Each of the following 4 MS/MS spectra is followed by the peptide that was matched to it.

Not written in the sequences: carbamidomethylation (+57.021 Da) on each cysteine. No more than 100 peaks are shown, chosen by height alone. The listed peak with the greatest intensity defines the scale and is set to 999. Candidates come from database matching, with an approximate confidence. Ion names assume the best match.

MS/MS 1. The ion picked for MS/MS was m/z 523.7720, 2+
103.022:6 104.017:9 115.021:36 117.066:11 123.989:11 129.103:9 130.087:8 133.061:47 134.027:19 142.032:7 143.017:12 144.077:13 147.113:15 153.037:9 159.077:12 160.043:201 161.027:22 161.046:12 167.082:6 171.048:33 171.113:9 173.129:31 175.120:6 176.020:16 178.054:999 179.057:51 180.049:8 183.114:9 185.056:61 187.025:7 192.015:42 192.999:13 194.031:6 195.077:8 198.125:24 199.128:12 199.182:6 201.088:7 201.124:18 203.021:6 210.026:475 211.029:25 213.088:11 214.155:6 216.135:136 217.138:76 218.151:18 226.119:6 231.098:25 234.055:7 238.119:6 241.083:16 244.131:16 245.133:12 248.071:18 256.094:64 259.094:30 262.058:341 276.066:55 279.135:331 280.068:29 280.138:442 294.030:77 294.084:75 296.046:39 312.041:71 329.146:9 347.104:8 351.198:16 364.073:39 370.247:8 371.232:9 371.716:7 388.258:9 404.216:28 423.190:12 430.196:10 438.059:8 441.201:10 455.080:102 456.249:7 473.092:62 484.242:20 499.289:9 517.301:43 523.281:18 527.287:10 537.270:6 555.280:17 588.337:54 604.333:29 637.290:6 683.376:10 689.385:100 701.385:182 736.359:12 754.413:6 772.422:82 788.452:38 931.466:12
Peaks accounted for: 147.113 -> y1+ +K, 388.258 -> y3+ +QL, 517.301 -> y4+ +E, 588.337 -> y5+ +A, 689.385 -> y6+ +T, 788.452 -> y7+ +V, 259.094 -> b2+ +EE, 129.103 -> y1-H2O+, 130.087 -> y1-NH3+, 370.247 -> y3-H2O+, 371.232 -> y3-NH3+, 499.289 -> y4-H2O+, 241.083 -> b2-H2O+, 441.201 -> b4-H2O+, 231.098 -> a2+
Plausible peptides:
1. EEVTAEQLK (fairly high)
Mass error: +0.3 ppm | Bonds covered: 6 of 8 | Stretches of unproven order: Q7-L8

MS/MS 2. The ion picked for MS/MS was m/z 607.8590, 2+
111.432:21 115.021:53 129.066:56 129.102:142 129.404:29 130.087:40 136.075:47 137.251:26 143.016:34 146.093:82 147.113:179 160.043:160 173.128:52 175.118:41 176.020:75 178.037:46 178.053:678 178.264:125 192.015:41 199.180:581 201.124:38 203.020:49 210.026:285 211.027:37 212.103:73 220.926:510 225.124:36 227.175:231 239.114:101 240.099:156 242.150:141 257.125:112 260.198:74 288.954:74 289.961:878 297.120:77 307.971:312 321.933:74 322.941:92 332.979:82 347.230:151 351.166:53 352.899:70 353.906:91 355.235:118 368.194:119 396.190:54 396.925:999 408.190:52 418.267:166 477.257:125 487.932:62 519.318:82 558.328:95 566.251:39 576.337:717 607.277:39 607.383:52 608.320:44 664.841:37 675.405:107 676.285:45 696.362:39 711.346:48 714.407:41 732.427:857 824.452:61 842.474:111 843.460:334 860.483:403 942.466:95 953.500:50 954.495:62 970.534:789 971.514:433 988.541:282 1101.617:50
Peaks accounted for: 147.113 -> y1+ +K, 260.198 -> y2+ +I, 347.230 -> y3+ +S, 418.267 -> y4+ +A, 519.318 -> y5+ +T, 576.337 -> y6+ +G, 675.405 -> y7+ +V, 732.427 -> y8+ +G, 860.483 -> y9+ +Q, 988.541 -> y10+ +Q, 1101.617 -> y11+ +L, 227.175 -> b2+ +LL, 355.235 -> b3+ +Q, 129.102 -> y1-H2O+, 130.087 -> y1-NH3+, 558.328 -> y6-H2O+, 714.407 -> y8-H2O+, 842.474 -> y9-H2O+, 843.460 -> y9-NH3+, 970.534 -> y10-H2O+, 971.514 -> y10-NH3+, 199.180 -> a2+, 173.128 -> internal-SI-CO, 201.124 -> internal-SI, 242.150 -> internal-LQ, 257.125 -> internal-QQ
Plausible peptides:
1. LLQQGVGTASIK (high)
Mass error: +0.3 ppm | Bonds covered: 11 of 11 | Stretches of unproven order: none

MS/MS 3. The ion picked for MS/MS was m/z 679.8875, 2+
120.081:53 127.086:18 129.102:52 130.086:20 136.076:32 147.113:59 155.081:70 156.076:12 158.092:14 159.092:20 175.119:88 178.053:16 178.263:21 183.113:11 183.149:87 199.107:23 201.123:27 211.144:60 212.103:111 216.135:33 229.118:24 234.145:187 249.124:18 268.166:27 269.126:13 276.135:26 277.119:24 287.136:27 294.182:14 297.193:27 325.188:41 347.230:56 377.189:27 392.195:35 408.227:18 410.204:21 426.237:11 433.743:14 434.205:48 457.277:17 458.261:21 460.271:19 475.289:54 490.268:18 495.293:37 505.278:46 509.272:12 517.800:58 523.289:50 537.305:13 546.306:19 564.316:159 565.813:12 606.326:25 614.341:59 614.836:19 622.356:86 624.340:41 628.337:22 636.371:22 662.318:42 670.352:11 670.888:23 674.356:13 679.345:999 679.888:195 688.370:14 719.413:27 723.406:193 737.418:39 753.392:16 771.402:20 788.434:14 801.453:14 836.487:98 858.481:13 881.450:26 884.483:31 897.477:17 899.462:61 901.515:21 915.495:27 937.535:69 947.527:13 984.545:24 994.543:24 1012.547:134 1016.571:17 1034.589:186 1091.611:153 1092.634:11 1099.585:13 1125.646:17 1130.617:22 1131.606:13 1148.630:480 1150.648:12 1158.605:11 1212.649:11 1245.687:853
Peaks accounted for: 147.113 -> y1+ +K, 234.145 -> y2+ +S, 347.230 -> y3+ +I, 475.289 -> y4+ +Q, 622.356 -> y5+ +F, 723.406 -> y6+ +T, 836.487 -> y7+ +L, 937.535 -> y8+ +T, 1034.589 -> y9+ +P, 517.800 -> y9++, 1091.611 -> y10+ +G, 546.306 -> y10++, 1148.630 -> y11+ +G, 1245.687 -> y12+ +P, 211.144 -> b2+ +LP, 268.166 -> b3+ +G, 325.188 -> b4+ +G, 523.289 -> b6+ +PT, 636.371 -> b7+ +L, 737.418 -> b8+ +T, 884.483 -> b9+ +F, 1012.547 -> b10+ +Q, 1125.646 -> b11+ +I, 1212.649 -> b12+ +S, 129.102 -> y1-H2O+, 130.086 -> y1-NH3+, 216.135 -> y2-H2O+, 457.277 -> y4-H2O+, 458.261 -> y4-NH3+, 460.271 -> y8-H2O++, 1016.571 -> y9-H2O+, 537.305 -> y10-H2O++, 1130.617 -> y11-H2O+, 1131.606 -> y11-NH3+, 565.813 -> y11-H2O++, 614.341 -> y12-H2O++, 505.278 -> b6-H2O+, 719.413 -> b8-H2O+, 994.543 -> b10-H2O+, 183.149 -> a2+, 297.193 -> a4+, 495.293 -> a6+, 670.888 -> p-H2O++, 679.888 -> p++, 127.086 -> internal-PG-CO, 155.081 -> internal-PG, 183.113 -> internal-IS-H2O, 199.107 -> internal-PT, 201.123 -> internal-IS, 212.103 -> internal-PGG, 249.124 -> internal-TF, 276.135 -> internal-FQ, 410.204 -> internal-PGGPT, 490.268 -> internal-LTFQ, 688.370 -> internal-PTLTFQ, 120.081 -> immonium F
Plausible peptides:
1. LPGGPTLTFQISK (high)
Mass error: -0.1 ppm | Bonds covered: 12 of 12 | Stretches of unproven order: none

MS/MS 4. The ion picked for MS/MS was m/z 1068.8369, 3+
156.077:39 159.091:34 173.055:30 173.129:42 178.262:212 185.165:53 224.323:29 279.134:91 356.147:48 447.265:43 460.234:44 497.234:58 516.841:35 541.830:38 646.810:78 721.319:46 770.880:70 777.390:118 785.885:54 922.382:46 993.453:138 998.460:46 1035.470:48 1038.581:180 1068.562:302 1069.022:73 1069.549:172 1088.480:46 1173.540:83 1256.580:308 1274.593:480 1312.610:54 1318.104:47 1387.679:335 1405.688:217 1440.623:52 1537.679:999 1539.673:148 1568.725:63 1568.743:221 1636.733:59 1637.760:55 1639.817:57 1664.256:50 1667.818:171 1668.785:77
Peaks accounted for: 460.234 -> y4+, 721.319 -> y6+ +CT, 922.382 -> y8+ +NS, 1035.470 -> y9+ +L, 1440.623 -> y12+ +EEF, 1537.679 -> y13+ +P, 1636.733 -> y14+ +V, 993.453 -> b8+, 497.234 -> b8++, 646.810 -> b11++ +PTT, 1405.688 -> b12+ +L, 1568.743 -> b13+ +Y, 1667.818 -> b14+ +V, 998.460 -> y17-H2O++, 1173.540 -> b10-H2O+, 1274.593 -> b11-H2O+, 1387.679 -> b12-H2O+, 1639.817 -> a14+, 356.147 -> internal-PEE
Plausible peptides:
1. RPDHPEFNPTTLYVPEEFLNSCTPGMR (fairly high)
Mass error: +2.6 ppm | Bonds covered: 10 of 26 | Stretches of unproven order: R1-N8, P9-T11, E16-F18, N20-S21, C22-T23, P24-R27

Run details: Sample source (organism): Mus musculus. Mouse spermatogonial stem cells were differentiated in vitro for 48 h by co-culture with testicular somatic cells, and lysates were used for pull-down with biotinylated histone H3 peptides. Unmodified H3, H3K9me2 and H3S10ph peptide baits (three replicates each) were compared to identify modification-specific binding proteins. The proteins had been digested by trypsin. The mass spectrometer used for acquisition was Orbitrap Fusion Lumos. Note that fragments of known charge are reported as if singly charged.